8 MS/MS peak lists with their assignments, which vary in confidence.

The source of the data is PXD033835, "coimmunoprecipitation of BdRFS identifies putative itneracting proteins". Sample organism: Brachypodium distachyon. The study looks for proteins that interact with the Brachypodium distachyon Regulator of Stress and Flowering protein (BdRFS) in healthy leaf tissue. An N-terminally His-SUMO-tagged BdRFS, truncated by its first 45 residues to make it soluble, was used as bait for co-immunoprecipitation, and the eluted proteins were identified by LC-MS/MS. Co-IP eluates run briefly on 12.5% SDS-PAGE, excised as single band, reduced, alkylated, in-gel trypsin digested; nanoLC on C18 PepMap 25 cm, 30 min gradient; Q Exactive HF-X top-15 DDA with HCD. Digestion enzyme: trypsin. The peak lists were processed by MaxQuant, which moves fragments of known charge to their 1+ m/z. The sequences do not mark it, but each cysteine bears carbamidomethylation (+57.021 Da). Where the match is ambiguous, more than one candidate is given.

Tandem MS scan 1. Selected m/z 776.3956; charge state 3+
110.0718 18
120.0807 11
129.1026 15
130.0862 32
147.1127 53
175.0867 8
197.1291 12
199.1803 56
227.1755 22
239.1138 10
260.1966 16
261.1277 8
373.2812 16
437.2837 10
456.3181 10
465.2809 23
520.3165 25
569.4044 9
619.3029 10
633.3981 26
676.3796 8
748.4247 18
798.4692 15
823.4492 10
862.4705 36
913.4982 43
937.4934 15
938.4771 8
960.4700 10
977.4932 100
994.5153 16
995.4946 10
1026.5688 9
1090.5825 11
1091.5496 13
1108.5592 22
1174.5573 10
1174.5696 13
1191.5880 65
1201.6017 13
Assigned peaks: 977.49: y7 | 862.47: b7 | 1090.58: b9 | 619.30: b10 2+ | 960.47: y7-NH3 | 120.08: Imm-F
First choice: WRIFASTEVM(ox)LQWVYPER - 0.60

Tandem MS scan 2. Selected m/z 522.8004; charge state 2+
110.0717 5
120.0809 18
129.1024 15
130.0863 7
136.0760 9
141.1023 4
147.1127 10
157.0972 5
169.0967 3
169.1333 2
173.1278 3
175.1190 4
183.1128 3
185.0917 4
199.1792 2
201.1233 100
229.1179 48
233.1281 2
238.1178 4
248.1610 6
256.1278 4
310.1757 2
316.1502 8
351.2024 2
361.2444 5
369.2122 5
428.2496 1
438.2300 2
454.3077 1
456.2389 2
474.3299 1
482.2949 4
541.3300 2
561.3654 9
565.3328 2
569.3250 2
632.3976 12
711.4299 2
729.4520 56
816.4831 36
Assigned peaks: 147.11: y1 | 248.16: y2 | 361.24: y3 | 474.33: y4 | 561.37: y5 | 632.40: y6 | 729.45: y7 | 816.48: y8 | 229.12: b2 | 316.15: b3 | 129.10: y1-H2O | 130.09: y1-NH3 | 201.12: a2 | 141.10: int PA-CO | 157.10: int SP-CO | 169.10: int PA | 185.09: int SP | 238.12: int SPA-H2O | 256.13: int SPA | 369.21: int LSPA | 482.29: int PASLL
First choice: DLSPASLLTK - 0.99
Modified residues: none
Explained intensity: 84%
Backbone bonds with an ion: 8 of 9
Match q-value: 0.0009

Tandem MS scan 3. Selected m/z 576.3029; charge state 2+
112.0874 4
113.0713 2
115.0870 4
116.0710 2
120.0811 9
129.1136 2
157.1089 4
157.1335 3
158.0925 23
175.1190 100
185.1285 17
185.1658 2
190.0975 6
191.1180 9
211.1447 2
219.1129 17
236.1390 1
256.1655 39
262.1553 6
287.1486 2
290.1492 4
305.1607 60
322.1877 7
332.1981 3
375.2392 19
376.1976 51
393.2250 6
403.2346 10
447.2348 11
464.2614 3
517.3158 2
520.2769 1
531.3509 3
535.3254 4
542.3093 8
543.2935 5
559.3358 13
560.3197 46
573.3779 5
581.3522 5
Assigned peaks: 175.12: y1 | 157.11: y1-H2O | 158.09: y1-NH3 | 185.17: a2 | 112.09: Imm-R-NH3 | 120.08: Imm-F | 129.11: Imm-R
First choice: VLEFFHFGR - 0.40

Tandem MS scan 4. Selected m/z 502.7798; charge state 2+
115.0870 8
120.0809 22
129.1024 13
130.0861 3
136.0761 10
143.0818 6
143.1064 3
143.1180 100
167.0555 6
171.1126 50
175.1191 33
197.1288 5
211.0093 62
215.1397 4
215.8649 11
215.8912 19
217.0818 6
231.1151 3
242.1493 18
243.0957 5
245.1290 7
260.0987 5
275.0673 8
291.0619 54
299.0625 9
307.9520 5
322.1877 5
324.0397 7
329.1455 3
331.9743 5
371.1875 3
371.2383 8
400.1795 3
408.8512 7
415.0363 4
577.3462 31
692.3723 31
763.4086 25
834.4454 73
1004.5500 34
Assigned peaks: 175.12: y1 | 322.19: y2 | 577.35: y5 | 692.37: y6 | 763.41: y7 | 834.45: y8 | 171.11: b2 | 242.15: b3 | 143.12: a2 | 1004.55: precursor | 115.09: int AA-CO | 143.08: int AA | 329.15: int AADA | 120.08: Imm-F
First choice: AVAADAALFR - 0.99
Modified residues: none
Explained intensity: 62%
Backbone bonds with an ion: 6 of 9
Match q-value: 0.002

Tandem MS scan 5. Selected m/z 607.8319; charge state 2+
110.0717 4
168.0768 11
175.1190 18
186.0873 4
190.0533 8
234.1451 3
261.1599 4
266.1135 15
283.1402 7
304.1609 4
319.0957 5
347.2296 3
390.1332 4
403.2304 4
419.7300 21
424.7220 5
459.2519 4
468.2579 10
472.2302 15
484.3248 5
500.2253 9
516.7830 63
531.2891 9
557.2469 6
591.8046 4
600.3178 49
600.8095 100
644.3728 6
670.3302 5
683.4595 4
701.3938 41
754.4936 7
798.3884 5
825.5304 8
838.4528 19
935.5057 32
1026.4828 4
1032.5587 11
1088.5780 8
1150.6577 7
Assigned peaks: 175.12: y1 | 484.32: y4 | 683.46: y6 | 754.49: y7 | 825.53: y8 | 190.05: b1 | 319.10: b2 | 390.13: b3
First choice: (ac)-M(ox)EAAAAKPVLR - 0.90
Modified residues: acetylation on the N-terminus and oxidation on M1
Explained intensity: 11%
Backbone bonds with an ion: 7 of 10
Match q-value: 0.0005

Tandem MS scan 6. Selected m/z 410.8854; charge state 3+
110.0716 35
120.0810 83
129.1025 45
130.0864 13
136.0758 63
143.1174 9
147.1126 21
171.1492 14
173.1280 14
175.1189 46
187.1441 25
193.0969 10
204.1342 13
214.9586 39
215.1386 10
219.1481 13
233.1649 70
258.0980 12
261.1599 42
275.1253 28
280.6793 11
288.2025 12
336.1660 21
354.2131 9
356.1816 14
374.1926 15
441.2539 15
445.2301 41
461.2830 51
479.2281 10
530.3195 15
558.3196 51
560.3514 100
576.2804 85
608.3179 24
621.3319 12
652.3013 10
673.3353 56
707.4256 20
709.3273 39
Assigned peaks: 147.11: y1 | 204.13: y2 | 479.23: y5 | 576.28: y6 | 673.34: y7 | 275.13: b2 | 374.19: b3 | 445.23: b4 | 558.32: b5 | 129.10: y1-H2O | 130.09: y1-NH3 | 356.18: b3-H2O | 530.32: a5 | 110.07: Imm-H
First choice: HHVALPPGSMGK - 0.99
Modified residues: none
Explained intensity: 36%
Backbone bonds with an ion: 8 of 11
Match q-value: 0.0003

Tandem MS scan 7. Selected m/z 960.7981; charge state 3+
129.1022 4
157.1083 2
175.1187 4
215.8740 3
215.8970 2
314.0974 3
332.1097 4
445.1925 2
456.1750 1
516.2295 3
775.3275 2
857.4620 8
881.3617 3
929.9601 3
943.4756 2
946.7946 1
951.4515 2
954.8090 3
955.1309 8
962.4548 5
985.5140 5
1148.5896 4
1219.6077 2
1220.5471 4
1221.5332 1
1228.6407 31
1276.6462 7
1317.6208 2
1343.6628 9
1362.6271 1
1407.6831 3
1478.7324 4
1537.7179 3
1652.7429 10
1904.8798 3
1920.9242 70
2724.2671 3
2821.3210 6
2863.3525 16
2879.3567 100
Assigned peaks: 175.12: y1 | 985.51: y10 | 1228.64: y12 | 1343.66: y13 | 2724.27: y24 | 1362.63: y24 2+ | 1537.72: b12 | 1652.74: b13 | 157.11: y1-H2O | 955.13: precursor-NH3 3+
First choice: RPFELFYHGQFDDSRPSSNAPVTGR - 0.60

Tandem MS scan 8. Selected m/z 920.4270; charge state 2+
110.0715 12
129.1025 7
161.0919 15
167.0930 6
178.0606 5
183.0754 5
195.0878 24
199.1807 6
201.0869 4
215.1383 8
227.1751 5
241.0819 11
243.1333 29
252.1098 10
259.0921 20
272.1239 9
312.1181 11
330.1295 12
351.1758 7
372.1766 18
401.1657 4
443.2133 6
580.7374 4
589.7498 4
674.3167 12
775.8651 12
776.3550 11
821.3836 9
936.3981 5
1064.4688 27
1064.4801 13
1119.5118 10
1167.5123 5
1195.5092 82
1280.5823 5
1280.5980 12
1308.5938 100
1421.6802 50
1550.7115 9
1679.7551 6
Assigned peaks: 161.09: y2 | 195.09: b2 | 252.11: b3 | 351.18: b4 | 674.32: b6 | 821.38: b7 | 936.40: b8 | 1064.47: b9 | 1195.51: b10 | 1308.59: b11 | 1421.68: b12 | 1550.71: b13 | 775.87: b13 2+ | 1679.76: b14 | 272.12: y3-H2O | 401.17: y4-H2O | 589.75: b10-NH3 2+ | 167.09: a2 | 1167.51: a10 | 1280.60: a11 | 183.08: int EA-H2O | 199.18: int LL-CO | 201.09: int EA | 215.14: int LE-CO | 227.18: int LL | 241.08: int EE-H2O | 243.13: int LE | 259.09: int EE | 312.12: int EEA-H2O | 330.13: int EEA | 372.18: int LEE | 443.21: int LEEA | 110.07: Imm-H
First choice: GHGVWHFDQMLLEEAA - 0.99
Modified residues: none
Explained intensity: 91%
Backbone bonds with an ion: 12 of 15
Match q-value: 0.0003